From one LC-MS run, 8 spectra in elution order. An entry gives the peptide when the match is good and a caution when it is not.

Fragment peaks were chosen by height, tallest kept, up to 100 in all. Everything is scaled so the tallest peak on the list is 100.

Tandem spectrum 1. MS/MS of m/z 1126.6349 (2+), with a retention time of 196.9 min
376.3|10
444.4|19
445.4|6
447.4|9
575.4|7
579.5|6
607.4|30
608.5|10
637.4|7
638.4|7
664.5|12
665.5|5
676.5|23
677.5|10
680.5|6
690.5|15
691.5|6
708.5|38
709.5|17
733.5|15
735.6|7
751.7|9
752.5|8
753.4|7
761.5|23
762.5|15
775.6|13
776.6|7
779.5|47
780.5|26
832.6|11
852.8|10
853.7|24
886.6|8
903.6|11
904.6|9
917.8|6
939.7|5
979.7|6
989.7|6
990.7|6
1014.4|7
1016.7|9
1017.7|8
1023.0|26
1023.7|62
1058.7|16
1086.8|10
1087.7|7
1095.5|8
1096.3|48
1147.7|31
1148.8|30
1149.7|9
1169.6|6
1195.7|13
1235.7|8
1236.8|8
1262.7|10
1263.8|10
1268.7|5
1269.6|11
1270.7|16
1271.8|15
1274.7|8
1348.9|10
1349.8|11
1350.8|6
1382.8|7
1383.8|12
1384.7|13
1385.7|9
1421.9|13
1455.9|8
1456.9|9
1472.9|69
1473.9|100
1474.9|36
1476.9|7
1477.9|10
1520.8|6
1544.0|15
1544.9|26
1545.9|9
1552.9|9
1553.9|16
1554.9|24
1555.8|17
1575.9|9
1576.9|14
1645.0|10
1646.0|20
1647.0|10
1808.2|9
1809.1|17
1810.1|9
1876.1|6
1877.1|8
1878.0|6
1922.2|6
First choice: [TMT6plex]-TIYTAPLDMIQ[Deamidated]VTQAK[TMT6plex]
How sure: probable, 85%
Other candidates: [TMT6plex]-TIYTAPLDMIQVTQAK[TMT6plex] with an M+1 precursor, unlikely, 5%
Fragment matches (first sequence): y11 (1473.9), b5 (779.5), b4 (708.5), y11 isotope (1474.9), y8 (1148.8), b3 (607.4), b5 isotope (780.5), y12 (1544.9), y4 (676.5), b5-H2O (761.5), y13 (1646.0), b2 (444.4), y14 (1809.1), b4 isotope (709.5), b4-H2O (690.5), b12 (1576.9), y5 (775.6), y1 (376.3), y13 isotope (1647.0), y4 isotope (677.5), b11 (1477.9), y9 (1263.8), b10 (1348.9), b3 isotope (608.5), y12 isotope (1545.9), y6 (904.6), y11-NH3 (1456.9), y14 isotope (1810.1), y2 (447.4), y8 isotope (1149.7), b15 (1877.1), b9 (1235.7), y6-H2O (886.6), y7 (1017.7), y11-H2O (1455.9), y3 (575.4), y5 isotope (776.6), y15 (1922.2), a4 (680.5), b2 isotope (445.4), a3 (579.5), b15 isotope (1878.0), b7 (989.7)

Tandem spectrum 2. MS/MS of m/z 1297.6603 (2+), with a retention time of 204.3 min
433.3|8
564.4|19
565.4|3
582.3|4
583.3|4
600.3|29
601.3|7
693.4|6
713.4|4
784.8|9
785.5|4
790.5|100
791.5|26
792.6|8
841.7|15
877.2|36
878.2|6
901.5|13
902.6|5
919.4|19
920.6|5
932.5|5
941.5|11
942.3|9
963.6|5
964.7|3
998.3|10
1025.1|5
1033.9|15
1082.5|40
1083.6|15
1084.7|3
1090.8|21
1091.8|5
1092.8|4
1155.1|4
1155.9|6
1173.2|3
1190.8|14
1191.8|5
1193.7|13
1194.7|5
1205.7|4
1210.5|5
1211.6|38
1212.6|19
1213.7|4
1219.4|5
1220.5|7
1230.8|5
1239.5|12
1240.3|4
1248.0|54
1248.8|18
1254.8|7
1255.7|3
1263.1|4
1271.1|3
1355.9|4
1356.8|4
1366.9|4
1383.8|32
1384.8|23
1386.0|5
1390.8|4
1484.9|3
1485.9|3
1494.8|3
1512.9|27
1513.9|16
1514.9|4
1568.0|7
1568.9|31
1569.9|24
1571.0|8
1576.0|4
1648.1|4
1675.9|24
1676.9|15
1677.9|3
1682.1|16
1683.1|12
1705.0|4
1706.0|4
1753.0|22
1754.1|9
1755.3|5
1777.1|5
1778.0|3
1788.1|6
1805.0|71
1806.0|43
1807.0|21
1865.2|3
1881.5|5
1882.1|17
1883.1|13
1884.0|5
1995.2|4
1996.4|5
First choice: [TMT6plex]-NAENAIEALK[Succinyl]EYEPEMGK[TMT6plex]
How sure: probable, 85%
Fragment matches: y5 (790.5), b13 (1805.0), b13 isotope (1806.0), y7 (1082.5), y8 (1211.6), y12^2 (877.2), b10 (1383.8), b11 (1512.9), y5 isotope (791.5), b12 (1675.9), b10 isotope (1384.8), y12 (1753.0), y16^2 (1090.8), y8 isotope (1212.6), y6 (919.4), y3 (564.4), b11 isotope (1513.9), y7 isotope (1083.6), b12 isotope (1676.9), y8-H2O (1193.7), y6-H2O (901.5), y12 isotope (1754.1), y2 (433.3), y4 (693.4), y6-H2O isotope (902.6), y6 isotope (920.6), y8-H2O isotope (1194.7), b10-NH3 (1366.9), y3 isotope (565.4), b11-H2O (1494.8)

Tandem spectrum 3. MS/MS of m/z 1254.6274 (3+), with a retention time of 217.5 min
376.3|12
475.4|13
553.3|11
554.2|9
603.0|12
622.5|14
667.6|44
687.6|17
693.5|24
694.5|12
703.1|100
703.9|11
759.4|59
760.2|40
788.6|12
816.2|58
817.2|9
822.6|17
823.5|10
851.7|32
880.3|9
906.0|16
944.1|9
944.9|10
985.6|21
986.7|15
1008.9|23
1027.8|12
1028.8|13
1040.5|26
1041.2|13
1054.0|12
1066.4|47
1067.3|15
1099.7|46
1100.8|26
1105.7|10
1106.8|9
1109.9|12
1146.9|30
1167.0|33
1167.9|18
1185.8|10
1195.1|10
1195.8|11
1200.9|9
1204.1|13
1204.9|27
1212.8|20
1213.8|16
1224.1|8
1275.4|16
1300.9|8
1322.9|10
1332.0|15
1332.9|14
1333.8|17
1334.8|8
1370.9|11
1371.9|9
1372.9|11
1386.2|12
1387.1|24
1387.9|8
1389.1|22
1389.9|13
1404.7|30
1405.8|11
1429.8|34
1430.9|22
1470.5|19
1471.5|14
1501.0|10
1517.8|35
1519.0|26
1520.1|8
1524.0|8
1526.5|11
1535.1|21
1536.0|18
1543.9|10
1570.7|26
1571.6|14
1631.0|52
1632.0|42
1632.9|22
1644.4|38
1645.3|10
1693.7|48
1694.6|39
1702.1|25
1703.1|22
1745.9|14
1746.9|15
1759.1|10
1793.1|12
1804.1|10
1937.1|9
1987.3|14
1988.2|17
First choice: [TMT6plex]-MK[TMT6plex]EEEVEALLAGQEDSN[Deamidated]GC[Carbamidomethyl]INYEAFVK[TMT6plex]
How sure: probable, 85%
Other candidates: [TMT6plex]-MK[TMT6plex]EEEVEALLAGQ[Deamidated]EDSNGC[Carbamidomethyl]INYEAFVK[TMT6plex], unlikely, 10%
Fragment matches (first sequence): b8^2 (703.1), b9^2 (759.4), b10^2 (816.2), b10 (1631.0), b26^2 (1693.7), b15^2 or y17^2 (1066.4), y7 (1099.7), b7^2 (667.6), b25^2 (1644.4), b9 (1517.8), y10 (1429.8), b17^2 (1167.0), b11^2 (851.7), b8 (1404.7), b6 (1204.9), y7 isotope (1100.8), b24^2 (1570.7), b9 isotope (1519.0), b11 (1702.1), y4 (693.5), b14^2 (1008.9), b11 isotope (1703.1), y10 isotope (1430.9), y6 (985.6), y8 (1212.8), y5 (822.6), b7 (1333.8), y8 isotope (1213.8), y6 isotope (986.7), y3 (622.5), y2 (475.4), y1 (376.3), b6^2 (603.0), b16^2 (1109.9), y4 isotope (694.5), b8 isotope (1405.8), b23-H2O^2 (1526.5), b5^2 (553.3), y9 (1372.9), b18^2 (1195.8), y5 isotope (823.5), b5 (1105.7), b12 (1759.1), b13^2 (944.1), b12^2 (880.3), b7 isotope (1334.8)

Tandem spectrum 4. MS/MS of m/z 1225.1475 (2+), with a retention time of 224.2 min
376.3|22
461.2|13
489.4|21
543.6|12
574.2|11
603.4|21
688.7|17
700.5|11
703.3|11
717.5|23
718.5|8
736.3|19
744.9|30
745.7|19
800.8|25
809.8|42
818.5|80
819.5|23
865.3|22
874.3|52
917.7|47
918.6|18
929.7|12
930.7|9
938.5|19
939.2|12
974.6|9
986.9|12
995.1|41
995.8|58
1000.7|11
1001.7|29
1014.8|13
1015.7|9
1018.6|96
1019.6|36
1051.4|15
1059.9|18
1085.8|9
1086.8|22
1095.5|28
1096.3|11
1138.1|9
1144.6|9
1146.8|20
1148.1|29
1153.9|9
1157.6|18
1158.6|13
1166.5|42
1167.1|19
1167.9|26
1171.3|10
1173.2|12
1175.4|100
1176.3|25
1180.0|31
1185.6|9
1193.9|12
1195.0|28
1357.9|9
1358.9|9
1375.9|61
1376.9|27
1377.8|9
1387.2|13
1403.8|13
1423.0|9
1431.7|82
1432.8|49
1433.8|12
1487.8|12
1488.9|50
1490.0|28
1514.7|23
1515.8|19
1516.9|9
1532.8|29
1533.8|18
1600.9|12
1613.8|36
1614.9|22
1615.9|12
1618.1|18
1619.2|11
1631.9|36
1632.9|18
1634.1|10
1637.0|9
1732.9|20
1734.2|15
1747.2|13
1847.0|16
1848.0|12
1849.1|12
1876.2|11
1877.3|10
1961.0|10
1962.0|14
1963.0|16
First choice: no confident match

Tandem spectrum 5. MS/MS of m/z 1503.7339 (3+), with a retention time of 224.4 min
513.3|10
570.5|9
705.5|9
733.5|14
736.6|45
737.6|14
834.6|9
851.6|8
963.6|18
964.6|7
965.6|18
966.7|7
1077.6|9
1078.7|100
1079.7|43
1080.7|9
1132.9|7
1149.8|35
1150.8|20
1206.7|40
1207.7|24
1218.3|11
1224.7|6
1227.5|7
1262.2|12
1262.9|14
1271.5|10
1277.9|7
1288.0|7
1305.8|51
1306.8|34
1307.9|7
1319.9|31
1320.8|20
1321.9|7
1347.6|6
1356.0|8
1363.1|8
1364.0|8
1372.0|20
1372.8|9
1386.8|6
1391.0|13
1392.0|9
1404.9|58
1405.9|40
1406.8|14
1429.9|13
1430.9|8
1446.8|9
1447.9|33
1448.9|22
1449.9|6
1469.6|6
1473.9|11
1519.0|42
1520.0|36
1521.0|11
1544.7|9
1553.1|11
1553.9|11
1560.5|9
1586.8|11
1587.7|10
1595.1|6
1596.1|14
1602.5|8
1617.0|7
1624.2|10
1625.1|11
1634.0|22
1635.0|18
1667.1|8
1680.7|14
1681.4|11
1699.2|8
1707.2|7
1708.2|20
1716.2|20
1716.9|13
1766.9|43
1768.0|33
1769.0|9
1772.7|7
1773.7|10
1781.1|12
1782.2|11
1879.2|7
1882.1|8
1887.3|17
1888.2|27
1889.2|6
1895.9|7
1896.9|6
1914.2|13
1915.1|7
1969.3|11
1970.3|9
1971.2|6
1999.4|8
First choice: [TMT6plex]-GILGYTEDQVVSC[Carbamidomethyl]DFNSN[Deamidated]SHSSTFDAGAGIALNDNFVK[TMT6plex]
How sure: possible, 45%
Other candidates: [TMT6plex]-GILGYTEDQVVSC[Carbamidomethyl]DFN[Deamidated]SNSHSSTFDAGAGIALNDNFVK[TMT6plex], unlikely, 30%; [TMT6plex]-GILGYTEDQ[Deamidated]VVSC[Carbamidomethyl]DFNSNSHSSTFDAGAGIALNDNFVK[TMT6plex], unlikely, 5%
Fragment matches (first sequence): y7 or b8 (1078.7), b11 (1404.9), b10 (1305.8), y4 (736.6), b14 (1766.9), y13 (1519.0), b11 isotope (1405.9), b9 (1206.7), y13 isotope (1520.0), y8 (1149.8), b10 isotope (1306.8), b14 isotope (1768.0), y12 (1447.9), y10 (1319.9), b9 isotope (1207.7), y14 (1634.0), y12 isotope (1448.9), y8 isotope (1150.8), y10 isotope (1320.8), y30^2 or b31^2 (1716.2), y14 isotope (1635.0), b7 (963.6), y6 (965.6), b28^2 (1596.1), y9 (1262.9), b5 (733.5), y4 isotope (737.6), y11 (1391.0), b15 (1914.2), y15 (1781.1), b21-H2O^2 (1262.2), b12-H2O (1473.9), y17 (1969.3), b28-H2O^2 (1586.8), y15 isotope (1782.2), b3 (513.3), b29^2 (1624.2), b21^2 (1271.5), y17 isotope (1970.3), b6 (834.6), a5 (705.5), b4 (570.5), b27^2 (1560.5), y11 isotope (1392.0), y35^2 (1999.4), y16 (1882.1), y5 (851.6), a10 (1277.9), b7 isotope (964.6), b15 isotope (1915.1), y14-NH3 (1617.0), y6 isotope (966.7), b11-H2O (1386.8)

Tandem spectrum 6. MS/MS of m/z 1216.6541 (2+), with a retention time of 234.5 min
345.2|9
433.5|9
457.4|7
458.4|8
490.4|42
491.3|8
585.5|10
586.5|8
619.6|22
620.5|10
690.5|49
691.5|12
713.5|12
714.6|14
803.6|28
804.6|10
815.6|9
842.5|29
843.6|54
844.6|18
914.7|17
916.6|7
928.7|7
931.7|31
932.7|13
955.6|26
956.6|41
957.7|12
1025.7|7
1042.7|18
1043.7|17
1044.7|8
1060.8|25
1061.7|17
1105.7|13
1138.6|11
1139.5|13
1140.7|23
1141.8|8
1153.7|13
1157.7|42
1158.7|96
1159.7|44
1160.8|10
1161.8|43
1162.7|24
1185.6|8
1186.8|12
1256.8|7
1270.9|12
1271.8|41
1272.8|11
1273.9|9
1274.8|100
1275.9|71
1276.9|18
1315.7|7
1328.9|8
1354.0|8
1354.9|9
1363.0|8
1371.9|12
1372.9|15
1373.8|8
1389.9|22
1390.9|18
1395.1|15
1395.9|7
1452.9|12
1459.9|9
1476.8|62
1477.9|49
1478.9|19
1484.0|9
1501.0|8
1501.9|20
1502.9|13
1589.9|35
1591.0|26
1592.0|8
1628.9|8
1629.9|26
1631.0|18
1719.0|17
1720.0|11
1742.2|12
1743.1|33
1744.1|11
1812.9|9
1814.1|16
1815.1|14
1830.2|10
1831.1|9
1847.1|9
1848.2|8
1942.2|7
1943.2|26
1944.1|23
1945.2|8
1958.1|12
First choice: [TMT6plex]-N[Deamidated]LQQEISDLTEQIAEGGK[TMT6plex]
How sure: likely, 70%
Other candidates: [TMT6plex]-NLQQEISDLTEQIAEGGK[TMT6plex] with an M+1 precursor, unlikely, 25%
Fragment matches (first sequence): y10 (1274.8), b8 (1158.7), y10 isotope (1275.9), y12 (1476.8), b5 (843.6), y12 isotope (1477.9), y5 (690.5), b8 isotope (1159.7), y9 (1161.8), y3 (490.4), b6 (956.6), b9 (1271.8), y13 (1589.9), b13 (1743.1), y7 (931.7), y6 (803.6), y13 isotope (1591.0), b12 (1629.9), b15 (1943.2), y8 (1060.8), y9 isotope (1162.7), b8-H2O (1140.7), b15 isotope (1944.1), y4 (619.6), y11 (1389.9), b11 (1501.9), y8-H2O (1042.7), b5 isotope (844.6), b12 isotope (1631.0), y11 isotope (1390.9), y14 (1719.0), y8 isotope (1061.7), b14 (1814.1), b10 (1372.9), b14 isotope (1815.1), b4 (714.6), b11 isotope (1502.9), y7 isotope (932.7), y11-H2O (1371.9), y16-NH3 (1958.1), y5 isotope (691.5), b6 isotope (957.7), y14 isotope (1720.0), b9 isotope (1272.8), b13 isotope (1744.1), y6 isotope (804.6), y4 isotope (620.5), b1 (345.2), b10-H2O (1354.9), y15 (1847.1), a5 (815.6), y2 (433.5), b2 (458.4), y15 isotope (1848.2), y3 isotope (491.3), b10 isotope (1373.8), y10-H2O (1256.8), b7-H2O (1025.7), a6 (928.7)

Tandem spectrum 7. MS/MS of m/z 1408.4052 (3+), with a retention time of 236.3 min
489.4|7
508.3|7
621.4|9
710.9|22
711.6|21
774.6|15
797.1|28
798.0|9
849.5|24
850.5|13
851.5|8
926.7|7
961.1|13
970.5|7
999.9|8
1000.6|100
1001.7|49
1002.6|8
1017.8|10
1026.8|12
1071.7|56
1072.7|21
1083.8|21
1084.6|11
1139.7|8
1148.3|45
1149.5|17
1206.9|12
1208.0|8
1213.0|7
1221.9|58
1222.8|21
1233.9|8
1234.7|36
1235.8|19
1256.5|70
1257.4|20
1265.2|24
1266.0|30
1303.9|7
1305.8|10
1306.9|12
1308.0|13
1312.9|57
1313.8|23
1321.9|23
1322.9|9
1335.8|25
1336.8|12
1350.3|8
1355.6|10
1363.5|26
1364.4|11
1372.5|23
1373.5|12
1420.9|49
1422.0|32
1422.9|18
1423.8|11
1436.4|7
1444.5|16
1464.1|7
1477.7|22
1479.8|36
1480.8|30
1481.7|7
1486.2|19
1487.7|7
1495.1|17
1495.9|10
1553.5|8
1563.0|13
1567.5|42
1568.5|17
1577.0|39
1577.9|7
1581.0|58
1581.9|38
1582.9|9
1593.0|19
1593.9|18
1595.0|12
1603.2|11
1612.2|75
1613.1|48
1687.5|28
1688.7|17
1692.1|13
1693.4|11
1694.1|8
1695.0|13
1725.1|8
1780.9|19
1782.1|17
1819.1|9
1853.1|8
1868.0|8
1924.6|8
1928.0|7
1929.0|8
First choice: [TMT6plex]-MFIIDK[TMT6plex]VDGDVC[Carbamidomethyl]SLNEFSITGSTYAPEGEVLK[TMT6plex] with an M+1 precursor
How sure: likely, 70%
Other candidates: [TMT6plex]-MFIIDK[TMT6plex]VDGDVC[Carbamidomethyl]SLN[Deamidated]EFSITGSTYAPEGEVLK[TMT6plex], unlikely, 10%
Fragment matches (first sequence): y7 (1000.6), b25^2 (1612.2), y13 (1581.0), b17^2 (1221.9), b19-H2O^2 (1312.9), y8 (1071.7), b8 (1420.9), y7 isotope (1001.7), b16^2 (1148.3), b24-H2O^2 (1567.5), y13 isotope (1581.9), y9 (1234.7), y12 (1479.8), b8 isotope (1422.0), y12 isotope (1480.8), y27^2 (1687.5), b10^2 (797.1), y10 (1335.8), b5 (849.5), b18^2 (1265.2), b19^2 (1321.9), b20^2 (1372.5), b15^2 (1083.8), y8 isotope (1072.7), b10 (1593.0), y15 (1780.9), y9 isotope (1235.8), b10 isotope (1593.9), b23^2 (1495.1), y15 isotope (1782.1), b22^2 (1444.5), y5 (774.6), b11 (1692.1), b5 isotope (850.5), y10 isotope (1336.8), b14^2 (1026.8), b6 (1206.9), y22-H2O^2 (1306.9), b7 (1305.8), b3 (621.4), y16 isotope (1929.0), y14 (1694.1), b6 isotope (1208.0), b27^2 (1725.1), y2 (489.4), b12^2 (926.7), b2 (508.3), y16 (1928.0)

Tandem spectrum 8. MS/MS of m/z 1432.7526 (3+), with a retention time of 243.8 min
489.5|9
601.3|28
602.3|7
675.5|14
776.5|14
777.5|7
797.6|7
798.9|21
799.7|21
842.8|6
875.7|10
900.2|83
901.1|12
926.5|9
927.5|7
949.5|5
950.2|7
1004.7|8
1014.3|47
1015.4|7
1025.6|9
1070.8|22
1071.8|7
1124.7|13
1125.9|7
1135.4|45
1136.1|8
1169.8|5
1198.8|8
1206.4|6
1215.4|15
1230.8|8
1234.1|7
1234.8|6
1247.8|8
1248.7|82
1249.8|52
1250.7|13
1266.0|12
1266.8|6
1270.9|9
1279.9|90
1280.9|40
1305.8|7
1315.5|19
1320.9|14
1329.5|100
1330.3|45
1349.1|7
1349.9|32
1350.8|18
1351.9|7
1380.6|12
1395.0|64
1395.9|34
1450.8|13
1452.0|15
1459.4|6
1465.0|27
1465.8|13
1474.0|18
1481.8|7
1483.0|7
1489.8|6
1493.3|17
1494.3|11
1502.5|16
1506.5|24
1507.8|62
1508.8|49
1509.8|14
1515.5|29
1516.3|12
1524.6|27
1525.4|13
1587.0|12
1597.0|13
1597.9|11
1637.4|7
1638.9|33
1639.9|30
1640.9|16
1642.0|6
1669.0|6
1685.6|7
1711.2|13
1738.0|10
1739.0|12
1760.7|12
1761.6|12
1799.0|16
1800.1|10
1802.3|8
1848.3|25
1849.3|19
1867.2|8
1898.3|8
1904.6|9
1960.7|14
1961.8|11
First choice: [TMT6plex]-ELEPVEVVK[TMT6plex]DSDVELEC[Carbamidomethyl]EVMGTTPFEVTWLK[TMT6plex] with an M+1 precursor
How sure: confident, 99%
Fragment matches: b19^2 (1329.5), b18^2 (1279.9), b12^2 (900.2), y8 (1248.7), b20^2 (1395.0), y11 (1507.8), y8 isotope (1249.8), y11 isotope (1508.8), y15^2 or b14^2 (1014.3), b16^2 or y17^2 (1135.4), y12 (1638.9), y9 (1349.9), y12 isotope (1639.9), b3 (601.3), b22-H2O^2 or b9-NH3 (1465.0), b23^2 (1524.6), y28^2 (1848.3), b15^2 (1070.8), b10^2 (798.9), y9 isotope (1350.8), b22^2 (1474.0), b12 (1799.0), b17^2 (1215.4), y4 (776.5), y3 or y9^2 (675.5), b30^2 (1960.7), b10 (1597.0), b26^2 (1711.2), b8 (1124.7), y10 (1450.8), b27^2 (1760.7), y13 isotope (1739.0), b10 isotope (1597.9), b12 isotope (1800.1), y13 (1738.0), y5 (875.7), b6 (926.5), b7 (1025.6), y2 (489.5), y8-H2O (1230.8), y6 (1004.7), y14 (1867.2), b5 (797.6), b8 isotope (1125.9), y25^2 (1685.6), b25-H2O^2 (1637.4), b9 (1481.8), y4 isotope (777.5), b6 isotope (927.5), b3 isotope (602.3), b9 isotope (1483.0), y11-H2O (1489.8), b11^2 (842.8), b13^2 (949.5)

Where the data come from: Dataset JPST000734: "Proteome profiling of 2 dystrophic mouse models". Organism(s): Mus musculus. Conditions of this sample: strain: C57BL/6 background; material: tibialis anterior muscle; health: mixed: healthy and Duchenne muscular dystrophy models; time: 16 weeks of age; multiplexed genotypes: wild type, mdx, mdx52 (3 mice each). Digested with trypsin. Instrument: Q Exactive (fragmentation by CID). MS2 resolution: low (0.5 m/z tolerance).